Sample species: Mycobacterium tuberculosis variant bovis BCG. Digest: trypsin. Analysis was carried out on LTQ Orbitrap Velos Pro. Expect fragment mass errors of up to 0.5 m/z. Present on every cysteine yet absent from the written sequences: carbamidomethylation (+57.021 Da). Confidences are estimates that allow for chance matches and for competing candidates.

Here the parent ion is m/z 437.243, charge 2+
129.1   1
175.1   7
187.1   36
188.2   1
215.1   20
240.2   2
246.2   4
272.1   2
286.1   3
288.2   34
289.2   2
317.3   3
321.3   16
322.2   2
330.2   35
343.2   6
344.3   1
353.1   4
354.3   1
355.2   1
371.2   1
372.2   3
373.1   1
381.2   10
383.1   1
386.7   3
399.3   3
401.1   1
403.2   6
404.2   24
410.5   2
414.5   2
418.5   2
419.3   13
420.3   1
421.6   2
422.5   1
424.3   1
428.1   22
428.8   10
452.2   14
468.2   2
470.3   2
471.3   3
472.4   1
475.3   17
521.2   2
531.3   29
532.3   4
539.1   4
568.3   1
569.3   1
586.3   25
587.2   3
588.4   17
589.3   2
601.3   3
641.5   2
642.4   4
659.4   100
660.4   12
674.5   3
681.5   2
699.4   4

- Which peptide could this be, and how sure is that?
  TLQQDIR, 99%

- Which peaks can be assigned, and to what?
  y1 at 175.1, y2 at 288.2, y3 at 403.2, y4 at 531.3, y5 at 659.4, y5++ at 330.2, y6++ at 386.7, b2 at 215.1, b3 at 343.2, b4 at 471.3, b5 at 586.3, b6 at 699.4, y5-NH3 at 642.4, y5-H2O++ at 321.3, a2 at 187.1, precursor-H2O++ at 428.1, y4 iso1 at 532.3, b5 iso1 at 587.2, y5 iso1 at 660.4

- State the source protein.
  Uncharacterized protein Rv1290c (Rv1290c, P9WM35), residues 338 to 344.

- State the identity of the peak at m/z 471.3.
  That peak, m/z 471.3, is b4: the first 4 residues (TLQQ), charge 1+.